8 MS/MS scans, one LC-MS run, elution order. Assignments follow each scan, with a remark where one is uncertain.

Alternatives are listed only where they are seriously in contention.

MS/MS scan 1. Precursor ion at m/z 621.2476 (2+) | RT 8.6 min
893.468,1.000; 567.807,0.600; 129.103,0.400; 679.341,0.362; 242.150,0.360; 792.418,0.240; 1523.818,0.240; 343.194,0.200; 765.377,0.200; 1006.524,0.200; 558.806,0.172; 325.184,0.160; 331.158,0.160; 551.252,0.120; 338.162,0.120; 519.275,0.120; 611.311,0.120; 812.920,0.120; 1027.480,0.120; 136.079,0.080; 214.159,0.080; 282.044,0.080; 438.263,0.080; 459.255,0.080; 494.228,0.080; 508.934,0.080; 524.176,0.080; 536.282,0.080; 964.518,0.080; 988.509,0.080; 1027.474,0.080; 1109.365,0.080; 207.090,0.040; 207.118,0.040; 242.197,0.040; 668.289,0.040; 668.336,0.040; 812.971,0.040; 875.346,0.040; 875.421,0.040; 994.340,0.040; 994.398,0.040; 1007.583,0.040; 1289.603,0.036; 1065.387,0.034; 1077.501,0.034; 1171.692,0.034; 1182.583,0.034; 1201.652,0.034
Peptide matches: unidentified

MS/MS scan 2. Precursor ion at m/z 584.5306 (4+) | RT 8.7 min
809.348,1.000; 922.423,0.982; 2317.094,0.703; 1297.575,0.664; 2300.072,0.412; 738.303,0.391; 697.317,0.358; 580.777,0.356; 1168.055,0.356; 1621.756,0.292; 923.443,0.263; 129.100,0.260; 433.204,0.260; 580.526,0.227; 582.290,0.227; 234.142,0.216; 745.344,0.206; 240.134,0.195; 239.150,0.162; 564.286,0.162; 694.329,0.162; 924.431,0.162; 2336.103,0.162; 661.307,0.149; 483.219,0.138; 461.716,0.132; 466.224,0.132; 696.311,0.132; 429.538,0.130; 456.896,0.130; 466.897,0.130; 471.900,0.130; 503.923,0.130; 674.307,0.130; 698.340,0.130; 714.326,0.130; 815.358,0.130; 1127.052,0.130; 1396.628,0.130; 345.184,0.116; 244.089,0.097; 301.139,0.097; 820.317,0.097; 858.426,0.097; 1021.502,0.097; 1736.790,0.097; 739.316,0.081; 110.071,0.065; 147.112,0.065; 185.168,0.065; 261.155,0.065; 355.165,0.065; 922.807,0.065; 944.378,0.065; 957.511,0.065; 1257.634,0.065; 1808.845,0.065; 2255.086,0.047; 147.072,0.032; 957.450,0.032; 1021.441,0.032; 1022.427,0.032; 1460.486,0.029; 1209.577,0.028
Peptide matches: {"QKDQVDGKDYHVLANNM[+15.9949]ESK": "fairly confident"}
Residues the ladder does not order: Q1-V5, G7-D9, Y10-H11, N15-E18
Peak annotations:
809.348,1.000 [y7]; 922.423,0.982 [y8]; 2317.094,0.703 [unassigned]; 1297.575,0.664 [b11-NH3]; 2300.072,0.412 [unassigned]; 738.303,0.391 [y6]; 697.317,0.358 [b6-NH3]; 580.777,0.356 [unassigned]; 1168.055,0.356 [unassigned]; 1621.756,0.292 [y14]; 923.443,0.263 [unassigned]; 129.100,0.260 [y1-H2O]; 433.204,0.260 [unassigned]; 580.526,0.227 [unassigned]; 582.290,0.227 [b5-NH3]; 234.142,0.216 [y2]; 745.344,0.206 [y7-CH4SO]; 240.134,0.195 [b2-NH3]; 239.150,0.162 [b2-H2O]; 564.286,0.162 [unassigned]; 694.329,0.162 [unassigned]; 924.431,0.162 [unassigned]; 2336.103,0.162 [unassigned]; 661.307,0.149 [y11(2+)]; 483.219,0.138 [b4-NH3]; 461.716,0.132 [y8(2+)]; 466.224,0.132 [unassigned]; 696.311,0.132 [unassigned]; 429.538,0.130 [unassigned]; 456.896,0.130 [unassigned]; 466.897,0.130 [unassigned]; 471.900,0.130 [b12(3+)]; 503.923,0.130 [unassigned]; 674.307,0.130 [y6-CH4SO]; 698.340,0.130 [b12-H2O(2+)]; 714.326,0.130 [b6]; 815.358,0.130 [unassigned]; 1127.052,0.130 [unassigned]; 1396.628,0.130 [b12-NH3]; 345.184,0.116 [unassigned]; 244.089,0.097 [unassigned]; 301.139,0.097 [unassigned]; 820.317,0.097 [unassigned]; 858.426,0.097 [y8-CH4SO]; 1021.502,0.097 [y9]; 1736.790,0.097 [y15]; 739.316,0.081 [unassigned]; 110.071,0.065 [H immonium]; 147.112,0.065 [y1]; 185.168,0.065 [unassigned]; 261.155,0.065 [unassigned]; 355.165,0.065 [b3-NH3]; 922.807,0.065 [unassigned]; 944.378,0.065 [unassigned]; 957.511,0.065 [unassigned]; 1257.634,0.065 [unassigned]; 1808.845,0.065 [b16-NH3]; 2255.086,0.047 [unassigned]; 147.072,0.032 [unassigned]; 957.450,0.032 [unassigned]; 1021.441,0.032 [unassigned]; 1022.427,0.032 [unassigned]; 1460.486,0.029 [unassigned]; 1209.577,0.028 [unassigned]

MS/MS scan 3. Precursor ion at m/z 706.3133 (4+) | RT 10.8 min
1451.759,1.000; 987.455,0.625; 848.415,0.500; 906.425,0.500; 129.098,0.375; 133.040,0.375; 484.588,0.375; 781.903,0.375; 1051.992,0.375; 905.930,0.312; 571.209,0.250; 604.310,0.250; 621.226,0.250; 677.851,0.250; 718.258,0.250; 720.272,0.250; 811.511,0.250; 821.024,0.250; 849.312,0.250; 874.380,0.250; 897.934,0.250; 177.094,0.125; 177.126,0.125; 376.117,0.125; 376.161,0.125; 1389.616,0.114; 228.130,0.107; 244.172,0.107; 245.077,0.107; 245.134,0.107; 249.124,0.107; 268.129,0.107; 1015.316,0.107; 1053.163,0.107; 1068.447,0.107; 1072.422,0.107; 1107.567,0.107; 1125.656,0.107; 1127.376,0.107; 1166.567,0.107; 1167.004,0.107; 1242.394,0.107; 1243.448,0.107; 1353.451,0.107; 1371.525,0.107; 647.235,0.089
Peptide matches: {"AMC[+57.0215]EDLEYDDEPDDEGKPQKRPGK": "fairly confident"}
Residues the ladder does not order: A1-L6, D10-E11, D13-K24
Peak annotations:
1451.759,1.000 [y13]; 987.455,0.625 [y17(2+)]; 848.415,0.500 [y15(2+)]; 906.425,0.500 [y16(2+) M+1]; 129.098,0.375 [unassigned]; 133.040,0.375 [unassigned]; 484.588,0.375 [y13(3+)]; 781.903,0.375 [y14-H2O(2+)]; 1051.992,0.375 [y18(2+)]; 905.930,0.312 [y16(2+)]; 571.209,0.250 [unassigned]; 604.310,0.250 [unassigned]; 621.226,0.250 [unassigned]; 677.851,0.250 [y12(2+)]; 718.258,0.250 [unassigned]; 720.272,0.250 [b6]; 811.511,0.250 [unassigned]; 821.024,0.250 [unassigned]; 849.312,0.250 [b7]; 874.380,0.250 [unassigned]; 897.934,0.250 [unassigned]; 177.094,0.125 [unassigned]; 177.126,0.125 [unassigned]; 376.117,0.125 [unassigned]; 376.161,0.125 [unassigned]; 1389.616,0.114 [unassigned]; 228.130,0.107 [unassigned]; 244.172,0.107 [unassigned]; 245.077,0.107 [int(ED)]; 245.134,0.107 [unassigned]; 249.124,0.107 [unassigned]; 268.129,0.107 [unassigned]; 1015.316,0.107 [unassigned]; 1053.163,0.107 [unassigned]; 1068.447,0.107 [unassigned]; 1072.422,0.107 [unassigned]; 1107.567,0.107 [unassigned]; 1125.656,0.107 [unassigned]; 1127.376,0.107 [unassigned]; 1166.567,0.107 [unassigned]; 1167.004,0.107 [unassigned]; 1242.394,0.107 [unassigned]; 1243.448,0.107 [unassigned]; 1353.451,0.107 [b11-H2O]; 1371.525,0.107 [unassigned]; 647.235,0.089 [unassigned]

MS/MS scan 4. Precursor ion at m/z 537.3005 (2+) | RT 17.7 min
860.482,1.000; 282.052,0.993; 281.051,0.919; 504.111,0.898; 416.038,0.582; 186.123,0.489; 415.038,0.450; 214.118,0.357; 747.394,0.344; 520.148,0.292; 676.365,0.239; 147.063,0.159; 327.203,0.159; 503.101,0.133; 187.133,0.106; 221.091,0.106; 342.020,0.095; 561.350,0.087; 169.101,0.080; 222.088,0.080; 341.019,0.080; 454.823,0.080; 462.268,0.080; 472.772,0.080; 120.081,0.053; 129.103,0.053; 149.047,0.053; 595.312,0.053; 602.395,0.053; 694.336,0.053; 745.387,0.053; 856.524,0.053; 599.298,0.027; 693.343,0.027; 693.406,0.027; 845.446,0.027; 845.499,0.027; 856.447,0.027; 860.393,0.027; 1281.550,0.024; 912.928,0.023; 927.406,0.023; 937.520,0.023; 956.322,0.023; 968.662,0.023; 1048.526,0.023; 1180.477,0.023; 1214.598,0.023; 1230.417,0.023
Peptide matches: {"NVLADVTVSR": "leaning"}
Peak annotations:
860.482,1.000 [y8]; 282.052,0.993 [unassigned]; 281.051,0.919 [unassigned]; 504.111,0.898 [unassigned]; 416.038,0.582 [unassigned]; 186.123,0.489 [a2]; 415.038,0.450 [unassigned]; 214.118,0.357 [b2]; 747.394,0.344 [y7]; 520.148,0.292 [unassigned]; 676.365,0.239 [y6]; 147.063,0.159 [unassigned]; 327.203,0.159 [b3]; 503.101,0.133 [unassigned]; 187.133,0.106 [unassigned]; 221.091,0.106 [unassigned]; 342.020,0.095 [unassigned]; 561.350,0.087 [unassigned]; 169.101,0.080 [unassigned]; 222.088,0.080 [unassigned]; 341.019,0.080 [unassigned]; 454.823,0.080 [unassigned]; 462.268,0.080 [y4]; 472.772,0.080 [unassigned]; 120.081,0.053 [unassigned]; 129.103,0.053 [unassigned]; 149.047,0.053 [unassigned]; 595.312,0.053 [b6-NH3]; 602.395,0.053 [unassigned]; 694.336,0.053 [unassigned]; 745.387,0.053 [unassigned]; 856.524,0.053 [unassigned]; 599.298,0.027 [unassigned]; 693.343,0.027 [unassigned]; 693.406,0.027 [unassigned]; 845.446,0.027 [unassigned]; 845.499,0.027 [unassigned]; 856.447,0.027 [unassigned]; 860.393,0.027 [unassigned]; 1281.550,0.024 [unassigned]; 912.928,0.023 [unassigned]; 927.406,0.023 [unassigned]; 937.520,0.023 [unassigned]; 956.322,0.023 [unassigned]; 968.662,0.023 [unassigned]; 1048.526,0.023 [unassigned]; 1180.477,0.023 [unassigned]; 1214.598,0.023 [unassigned]; 1230.417,0.023 [unassigned]

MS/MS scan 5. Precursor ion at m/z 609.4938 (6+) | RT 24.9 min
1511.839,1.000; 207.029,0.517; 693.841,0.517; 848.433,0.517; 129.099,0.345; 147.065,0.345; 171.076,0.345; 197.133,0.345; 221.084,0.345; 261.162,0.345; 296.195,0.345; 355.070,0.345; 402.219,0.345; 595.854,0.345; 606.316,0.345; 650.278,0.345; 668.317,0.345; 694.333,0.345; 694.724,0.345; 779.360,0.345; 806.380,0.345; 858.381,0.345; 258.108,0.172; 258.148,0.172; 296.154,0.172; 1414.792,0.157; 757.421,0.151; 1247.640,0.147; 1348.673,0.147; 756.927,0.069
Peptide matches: no reliable match

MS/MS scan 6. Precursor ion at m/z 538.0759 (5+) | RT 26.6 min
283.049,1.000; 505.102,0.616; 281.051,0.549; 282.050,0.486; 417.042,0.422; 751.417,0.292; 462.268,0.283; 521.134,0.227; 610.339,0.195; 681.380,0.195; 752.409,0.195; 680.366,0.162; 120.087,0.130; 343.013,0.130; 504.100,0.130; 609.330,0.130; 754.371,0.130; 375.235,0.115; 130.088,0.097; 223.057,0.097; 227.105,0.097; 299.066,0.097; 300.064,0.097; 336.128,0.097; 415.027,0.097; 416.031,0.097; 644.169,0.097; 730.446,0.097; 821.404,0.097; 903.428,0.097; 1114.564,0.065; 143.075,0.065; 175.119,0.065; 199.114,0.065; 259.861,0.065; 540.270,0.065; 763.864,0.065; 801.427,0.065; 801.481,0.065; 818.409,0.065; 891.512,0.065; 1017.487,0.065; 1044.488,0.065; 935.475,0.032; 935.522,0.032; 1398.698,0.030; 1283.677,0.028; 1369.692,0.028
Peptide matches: {"QHSVAGEPGIHVPTDPEALAAFSTVR": "fairly confident"}
Residues the ladder does not order: Q1-E17, A18-L19, T24-V25
Peak annotations:
283.049,1.000 [unassigned]; 505.102,0.616 [unassigned]; 281.051,0.549 [unassigned]; 282.050,0.486 [unassigned]; 417.042,0.422 [unassigned]; 751.417,0.292 [y7]; 462.268,0.283 [y4]; 521.134,0.227 [unassigned]; 610.339,0.195 [unassigned]; 681.380,0.195 [unassigned]; 752.409,0.195 [unassigned]; 680.366,0.162 [y6]; 120.087,0.130 [unassigned]; 343.013,0.130 [unassigned]; 504.100,0.130 [unassigned]; 609.330,0.130 [y5]; 754.371,0.130 [b15-H2O(2+)]; 375.235,0.115 [y3]; 130.088,0.097 [unassigned]; 223.057,0.097 [unassigned]; 227.105,0.097 [unassigned]; 299.066,0.097 [unassigned]; 300.064,0.097 [unassigned]; 336.128,0.097 [b3-NH3]; 415.027,0.097 [unassigned]; 416.031,0.097 [unassigned]; 644.169,0.097 [unassigned]; 730.446,0.097 [unassigned]; 821.404,0.097 [unassigned]; 903.428,0.097 [b18-NH3(2+)]; 1114.564,0.065 [unassigned]; 143.075,0.065 [unassigned]; 175.119,0.065 [y1]; 199.114,0.065 [unassigned]; 259.861,0.065 [unassigned]; 540.270,0.065 [unassigned]; 763.864,0.065 [unassigned]; 801.427,0.065 [unassigned]; 801.481,0.065 [unassigned]; 818.409,0.065 [unassigned]; 891.512,0.065 [unassigned]; 1017.487,0.065 [unassigned]; 1044.488,0.065 [unassigned]; 935.475,0.032 [unassigned]; 935.522,0.032 [y9]; 1398.698,0.030 [unassigned]; 1283.677,0.028 [unassigned]; 1369.692,0.028 [unassigned]

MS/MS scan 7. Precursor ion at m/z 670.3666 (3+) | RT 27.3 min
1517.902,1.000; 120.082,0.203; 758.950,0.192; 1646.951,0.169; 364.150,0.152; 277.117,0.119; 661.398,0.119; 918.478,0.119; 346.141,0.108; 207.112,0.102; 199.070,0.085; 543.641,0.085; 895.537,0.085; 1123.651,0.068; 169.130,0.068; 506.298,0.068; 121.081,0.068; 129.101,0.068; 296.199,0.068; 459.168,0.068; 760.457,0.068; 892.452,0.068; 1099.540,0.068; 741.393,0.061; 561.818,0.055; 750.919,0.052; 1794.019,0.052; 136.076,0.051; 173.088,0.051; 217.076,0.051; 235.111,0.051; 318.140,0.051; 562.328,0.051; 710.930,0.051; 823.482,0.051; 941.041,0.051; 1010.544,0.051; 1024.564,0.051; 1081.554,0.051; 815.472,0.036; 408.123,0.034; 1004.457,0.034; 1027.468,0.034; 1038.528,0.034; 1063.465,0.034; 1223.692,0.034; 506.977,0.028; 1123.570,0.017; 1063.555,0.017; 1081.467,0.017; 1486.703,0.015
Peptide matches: {"KFYQFATIHLLADISNK": "tentative"}
Peak annotations:
1517.902,1.000 [unassigned]; 120.082,0.203 [F immonium]; 758.950,0.192 [unassigned]; 1646.951,0.169 [unassigned]; 364.150,0.152 [unassigned]; 277.117,0.119 [unassigned]; 661.398,0.119 [unassigned]; 918.478,0.119 [unassigned]; 346.141,0.108 [unassigned]; 207.112,0.102 [unassigned]; 199.070,0.085 [unassigned]; 543.641,0.085 [unassigned]; 895.537,0.085 [unassigned]; 1123.651,0.068 [y10]; 169.130,0.068 [unassigned]; 506.298,0.068 [unassigned]; 121.081,0.068 [unassigned]; 129.101,0.068 [y1-H2O]; 296.199,0.068 [unassigned]; 459.168,0.068 [unassigned]; 760.457,0.068 [unassigned]; 892.452,0.068 [unassigned]; 1099.540,0.068 [unassigned]; 741.393,0.061 [unassigned]; 561.818,0.055 [unassigned]; 750.919,0.052 [unassigned]; 1794.019,0.052 [unassigned]; 136.076,0.051 [Y immonium]; 173.088,0.051 [unassigned]; 217.076,0.051 [unassigned]; 235.111,0.051 [unassigned]; 318.140,0.051 [unassigned]; 562.328,0.051 [y10(2+)]; 710.930,0.051 [unassigned]; 823.482,0.051 [unassigned]; 941.041,0.051 [unassigned]; 1010.544,0.051 [y9]; 1024.564,0.051 [unassigned]; 1081.554,0.051 [unassigned]; 815.472,0.036 [unassigned]; 408.123,0.034 [unassigned]; 1004.457,0.034 [unassigned]; 1027.468,0.034 [unassigned]; 1038.528,0.034 [unassigned]; 1063.465,0.034 [unassigned]; 1223.692,0.034 [unassigned]; 506.977,0.028 [unassigned]; 1123.570,0.017 [unassigned]; 1063.555,0.017 [unassigned]; 1081.467,0.017 [unassigned]; 1486.703,0.015 [unassigned]

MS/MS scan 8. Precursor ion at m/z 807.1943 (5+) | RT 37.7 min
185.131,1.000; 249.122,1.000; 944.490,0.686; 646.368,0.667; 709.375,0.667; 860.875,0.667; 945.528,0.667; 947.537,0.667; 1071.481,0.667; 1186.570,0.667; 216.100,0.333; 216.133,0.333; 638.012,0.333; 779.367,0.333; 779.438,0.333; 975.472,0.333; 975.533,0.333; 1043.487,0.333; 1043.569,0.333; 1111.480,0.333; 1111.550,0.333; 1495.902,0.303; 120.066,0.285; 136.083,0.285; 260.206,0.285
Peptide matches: unknown

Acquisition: Schwanniomyces etchellsii was grown in freshwater-based (YPD) or seawater-based (SW-YPD) medium and sampled at different growth stages. Proteomes were compared to find molecular features behind its halotolerance. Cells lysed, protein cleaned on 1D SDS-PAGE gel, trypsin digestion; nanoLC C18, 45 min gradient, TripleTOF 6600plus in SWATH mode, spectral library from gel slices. Conditions of this sample: organism: Schwanniomyces etchellsii; strain: CECT 11406; material: yeast cells. Peptides were generated by digestion with trypsin. MS instrument: TripleTOF 6600+.